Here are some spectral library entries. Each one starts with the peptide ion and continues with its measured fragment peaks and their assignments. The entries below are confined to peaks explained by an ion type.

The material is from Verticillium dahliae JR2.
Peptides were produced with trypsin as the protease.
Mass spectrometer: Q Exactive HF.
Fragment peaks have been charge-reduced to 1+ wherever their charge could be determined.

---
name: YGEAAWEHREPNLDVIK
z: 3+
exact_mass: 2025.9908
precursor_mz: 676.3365
mz: [147.113,159.092,193.098,221.093,258.109,260.197,329.147,350.133,359.266,798.474,932.472,1220.660,1535.790,1606.820,1668.735,1677.880]
abundance: [75,30,46,100,88,72,15,64,34,12,78,19,70,63,82,75]
label: ["y1","W immonium","a2","b2","int GEA","y2","int GEAA","b3","y3","y7","y16²⁺","y10","y12","y13","b14","y14"]
Confidence: near certain, 99%

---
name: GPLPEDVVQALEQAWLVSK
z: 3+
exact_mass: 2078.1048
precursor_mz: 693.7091
mz: [147.113,155.082,159.092,216.133,227.103,234.145,240.171,258.122,268.166,333.212,342.130,371.210,441.199,446.298,494.264,540.264,632.380,668.322,703.410,708.355,807.422,814.445,831.468,935.473,960.512,1006.509,1073.592,1144.626]
abundance: [12,67,45,12,8,100,8,10,17,54,61,28,38,49,11,33,54,15,55,60,50,16,44,24,96,31,33,28]
label: ["y1","b2","W immonium","y2-H2O","int PE","y2","a3","int AW","b3","y3","int PED","int AWL","int PEDV","y4","b5","int PEDVV","y5","int PEDVVQ","y6","b7","b8","y7-NH3","y7","b9","y8","b10","y9","y10"]
Confidence: near certain, 99%

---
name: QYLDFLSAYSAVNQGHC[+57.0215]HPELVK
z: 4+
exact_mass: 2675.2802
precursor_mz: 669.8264
mz: [207.114,229.119,235.108,246.181,263.103,264.134,292.130,304.127,322.139,340.186,359.264,376.185,388.186,502.231,503.214,520.240,585.362,649.297,650.288,659.819,667.309,709.356,722.421,762.379,780.403,849.409,882.450,905.429,920.442,1019.502,1076.524,1301.591,1318.628,1488.734,1575.773,1738.827,1896.917]
abundance: [10,19,13,12,17,18,11,19,12,13,10,6,13,25,24,12,53,26,16,29,30,24,19,16,13,31,18,6,15,17,56,10,20,50,100,43,41]
label: ["int AY-CO","int LD","int AY","y2","int DF","a2","b2","int SAY-H2O","int SAY","int PEL","y3","int LDF","b3-NH3","b4-H2O","b4-NH3","b4","y5","b5-H2O","b5-NH3","y11²⁺","b5","y12²⁺","y6","b6-H2O","b6","b7-H2O","y7","y16²⁺","b8-H2O","y8","y9","y11-NH3","y11","y13","y14","y15","y17"]
Confidence: near certain, 99%

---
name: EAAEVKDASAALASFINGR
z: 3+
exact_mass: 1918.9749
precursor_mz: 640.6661
mz: [157.134,173.092,175.119,185.129,201.087,201.123,207.114,228.134,229.118,235.108,300.156,346.184,383.154,459.267,500.239,606.338,693.369,746.394,764.406,877.489,883.423,884.429,954.444,972.460,1025.495,1043.494]
abundance: [71,5,14,22,6,24,4,15,21,4,26,6,5,40,4,34,100,10,87,19,4,5,4,5,4,31]
label: ["int AL-CO","a2","y1","int AL","b2","int EV-CO","int SF-CO","int IN","int EV","int SF","int AEV","y3","b4-H2O","y4","b5","y5","y6","y7-H2O","y7","y8","b9-H2O","b9-H2O isotope","b10-H2O","b10","b11-H2O","b11"]
Confidence: near certain, 99%

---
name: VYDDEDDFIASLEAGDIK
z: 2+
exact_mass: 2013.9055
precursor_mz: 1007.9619
mz: [235.144,260.198,263.140,360.105,503.283,632.321,745.410,832.440,903.483,1016.556,1163.615,1278.657,1393.683,1752.755]
abundance: [92,15,19,22,48,41,33,48,100,57,11,15,20,56]
label: ["a2","y2","b2","int DDE","y5","y6","y7","y8","y9","y10","y11","y12","y13","y16"]
Confidence: near certain, 99%

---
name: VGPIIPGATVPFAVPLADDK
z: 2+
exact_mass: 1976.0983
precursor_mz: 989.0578
mz: [155.082,171.113,183.149,211.144,226.119,254.150,268.165,316.165,324.229,327.166,339.239,367.234,381.250,397.209,415.236,426.234,448.204,452.323,480.317,512.236,640.333,658.341,757.406,1072.568,1272.690,1400.731,1497.792]
abundance: [11,2,35,17,7,14,19,5,5,2,32,31,17,5,8,13,2,25,13,2,5,51,9,61,5,5,100]
label: ["int GP","int AV","int PI-CO","int PI","int PGA","b3","int GPI","int PFA","int PII","int PGAT","a4","b4","int GPII","int PLAD","int VPFA","int PGATV","y4","a5","b5","int PLADD","y6-H2O","y6","y7","y10","y12","y14","y15"]
Confidence: near certain, 99%